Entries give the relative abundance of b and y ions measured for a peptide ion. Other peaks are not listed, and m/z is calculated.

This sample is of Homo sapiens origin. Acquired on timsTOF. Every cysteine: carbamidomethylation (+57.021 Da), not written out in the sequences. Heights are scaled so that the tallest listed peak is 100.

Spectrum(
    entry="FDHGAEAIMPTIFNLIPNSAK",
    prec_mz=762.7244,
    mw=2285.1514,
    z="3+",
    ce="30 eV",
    ions={419.225: (14, "y4"), 421.196: (32, "b8++"), 486.716: (22, "b9++"), 502.282: (42, "y9++"), 516.278: (70, "y5"), 528.220: (12, "b5"), 535.242: (40, "b10++"), 558.824: (25, "y10++"), 585.766: (39, "b11++"), 629.362: (100, "y6"), 642.308: (37, "b12++"), 657.263: (9, "b6"), 657.874: (27, "y12++"), 715.842: (26, "b13++"), 723.395: (30, "y13++"), 728.300: (23, "b7"), 742.446: (15, "y7"), 772.864: (23, "b14++"), 829.406: (44, "b15++"), 841.384: (13, "b8"), 856.489: (81, "y8"), 885.948: (33, "b16++"), 972.424: (49, "b9"), 1003.557: (30, "y9"), 1116.641: (14, "y10"), 1170.525: (57, "b11"), 1283.609: (9, "b12"), 1314.742: (17, "y12"), 1430.677: (15, "b13")}
)

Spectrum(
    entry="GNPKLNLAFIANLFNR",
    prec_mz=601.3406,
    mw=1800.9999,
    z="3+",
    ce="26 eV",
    ions={289.162: (44, "y2"), 367.701: (68, "y6++"), 436.230: (27, "y3"), 478.272: (100, "b9++"), 534.814: (42, "b10++"), 549.314: (66, "y4"), 570.332: (95, "b11++"), 624.346: (56, "b6"), 627.354: (75, "b12++"), 663.357: (74, "y5"), 683.896: (29, "b13++"), 734.394: (50, "y6"), 737.430: (49, "b7"), 808.468: (79, "b8"), 815.975: (32, "y14++"), 847.478: (54, "y7"), 955.536: (31, "b9"), 994.547: (56, "y8")}
)

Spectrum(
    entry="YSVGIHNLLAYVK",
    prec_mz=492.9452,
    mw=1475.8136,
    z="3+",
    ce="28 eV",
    ions={246.181: (52, "y2"), 251.103: (43, "b2"), 407.193: (59, "b4"), 409.245: (35, "y3"), 479.279: (77, "y8++"), 480.282: (69, "y4"), 499.277: (48, "b9++"), 534.795: (51, "b10++"), 535.821: (74, "y9++"), 564.332: (55, "y10++"), 593.366: (24, "y5"), 613.866: (82, "y11++"), 657.382: (100, "y12++"), 820.493: (17, "y7"), 957.552: (25, "y8"), 1068.584: (25, "b10"), 1127.657: (28, "y10")}
)

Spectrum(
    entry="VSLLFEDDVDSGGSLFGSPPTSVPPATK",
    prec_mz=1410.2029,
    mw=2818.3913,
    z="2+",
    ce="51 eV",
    ions={513.303: (100, "y5"), 612.372: (66, "y6"), 994.557: (34, "y10"), 1138.610: (29, "y12"), 1220.568: (42, "b11"), 1285.679: (22, "y13")}
)

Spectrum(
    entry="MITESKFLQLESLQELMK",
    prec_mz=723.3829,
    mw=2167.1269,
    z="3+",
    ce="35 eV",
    ions={245.132: (77, "b2"), 346.180: (56, "b3"), 847.463: (61, "y14++"), 848.455: (82, "y7"), 889.456: (30, "b15++"), 911.985: (76, "y15++"), 950.502: (32, "b8"), 962.508: (100, "y16++"), 1019.050: (89, "y17++"), 1090.581: (39, "y9")}
)

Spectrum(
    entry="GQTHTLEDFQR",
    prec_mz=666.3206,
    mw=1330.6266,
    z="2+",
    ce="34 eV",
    ions={287.135: (18, "b3"), 303.178: (36, "y2"), 424.194: (55, "b4"), 450.246: (41, "y3"), 525.242: (38, "b5"), 565.273: (78, "y4"), 638.326: (10, "b6"), 694.315: (43, "y5"), 767.368: (11, "b7"), 807.400: (21, "y6"), 882.395: (18, "b8"), 908.447: (100, "y7"), 1029.464: (10, "b9"), 1045.506: (25, "y8"), 1146.554: (12, "y9"), 1157.522: (10, "b10")}
)

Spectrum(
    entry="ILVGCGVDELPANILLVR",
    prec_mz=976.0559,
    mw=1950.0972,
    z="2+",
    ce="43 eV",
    ions={227.175: (83, "b2"), 383.265: (94, "b4"), 500.355: (90, "y4"), 543.296: (43, "b5"), 600.317: (93, "b6"), 613.440: (84, "y5"), 699.386: (48, "b7"), 727.482: (87, "y6"), 814.413: (45, "b8"), 895.572: (100, "y8"), 943.455: (92, "b9"), 1008.656: (44, "y9"), 1056.539: (84, "b10"), 1137.699: (62, "y10"), 1153.592: (35, "b11"), 1224.629: (37, "b12"), 1252.726: (59, "y11"), 1408.816: (41, "y13"), 1568.846: (34, "y14"), 1625.868: (34, "y15")}
)

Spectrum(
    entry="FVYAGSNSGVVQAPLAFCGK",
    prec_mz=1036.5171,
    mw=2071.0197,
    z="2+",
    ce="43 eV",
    ions={481.245: (100, "b4"), 511.233: (100, "y4"), 792.407: (62, "y7"), 826.373: (56, "b8"), 863.444: (40, "y8"), 982.463: (83, "b10"), 1081.531: (39, "b11"), 1209.590: (88, "b12")}
)

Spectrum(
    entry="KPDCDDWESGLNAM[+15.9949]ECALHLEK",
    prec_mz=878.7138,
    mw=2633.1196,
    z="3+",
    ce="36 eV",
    ions={276.155: (56, "y2"), 389.239: (69, "y3"), 526.298: (38, "y4"), 616.240: (42, "b5"), 639.382: (90, "y5"), 666.308: (59, "y11++"), 709.288: (57, "b12++"), 710.420: (87, "y6"), 731.266: (45, "b6"), 751.361: (41, "y13++"), 882.846: (22, "b15++"), 952.438: (39, "y16++"), 999.493: (36, "y8"), 1123.451: (100, "b19++"), 1133.420: (34, "b9"), 1146.528: (35, "y9"), 1179.993: (42, "b20++"), 1190.442: (27, "b10"), 1303.526: (53, "b11"), 1331.608: (30, "y11"), 1588.746: (37, "y14")}
)

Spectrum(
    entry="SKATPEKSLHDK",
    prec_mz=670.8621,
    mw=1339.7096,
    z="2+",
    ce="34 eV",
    ions={262.140: (52, "y2"), 287.171: (41, "b3"), 388.219: (100, "b4"), 856.452: (18, "y7"), 953.505: (48, "y8"), 1054.553: (26, "y9")}
)

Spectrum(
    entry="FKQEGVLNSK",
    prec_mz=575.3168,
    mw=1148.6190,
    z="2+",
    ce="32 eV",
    ions={234.145: (97, "y2"), 276.171: (72, "b2"), 348.188: (63, "y3"), 404.229: (58, "b3"), 461.272: (26, "y4"), 533.272: (28, "b4"), 560.340: (47, "y5"), 590.293: (49, "b5"), 617.362: (92, "y6"), 689.362: (25, "b6"), 746.404: (98, "y7"), 802.446: (45, "b7"), 874.463: (100, "y8"), 916.489: (37, "b8"), 1003.521: (88, "b9")}
)

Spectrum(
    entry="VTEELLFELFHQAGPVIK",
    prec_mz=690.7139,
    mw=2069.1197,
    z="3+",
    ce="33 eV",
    ions={425.251: (26, "y8++"), 456.318: (56, "y4"), 459.209: (64, "b4"), 513.340: (55, "y5"), 555.327: (49, "y10++"), 572.293: (14, "b5"), 584.377: (40, "y6"), 619.848: (76, "y11++"), 685.377: (52, "b6"), 693.382: (55, "y12++"), 712.435: (34, "y7"), 749.924: (33, "y13++"), 779.401: (33, "b13++"), 806.466: (100, "y14++"), 849.494: (37, "y8"), 870.988: (54, "y15++"), 935.509: (37, "y16++"), 961.488: (26, "b8"), 986.033: (94, "y17++"), 996.562: (74, "y9"), 1109.647: (30, "y10"), 1385.758: (34, "y12")}
)

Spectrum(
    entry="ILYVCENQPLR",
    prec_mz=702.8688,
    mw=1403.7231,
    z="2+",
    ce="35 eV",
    ions={227.175: (25, "b2"), 288.203: (13, "y2"), 385.256: (28, "y3"), 390.239: (23, "b3"), 489.307: (19, "b4"), 513.314: (24, "y4"), 627.357: (45, "y5"), 756.400: (79, "y6"), 778.380: (12, "b6"), 916.431: (100, "y7"), 1015.499: (63, "y8"), 1020.482: (26, "b8"), 1178.562: (27, "y9"), 1291.646: (20, "y10")}
)

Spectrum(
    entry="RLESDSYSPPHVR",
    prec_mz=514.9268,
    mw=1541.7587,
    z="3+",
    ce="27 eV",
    ions={206.127: (69, "y3++"), 303.180: (100, "y5++"), 411.246: (32, "y3"), 428.227: (24, "y7++"), 508.299: (40, "y4"), 601.294: (33, "b5"), 605.352: (21, "y5"), 637.294: (38, "y11++"), 688.326: (32, "b6"), 692.384: (18, "y6"), 851.389: (42, "b7"), 938.421: (48, "b8")}
)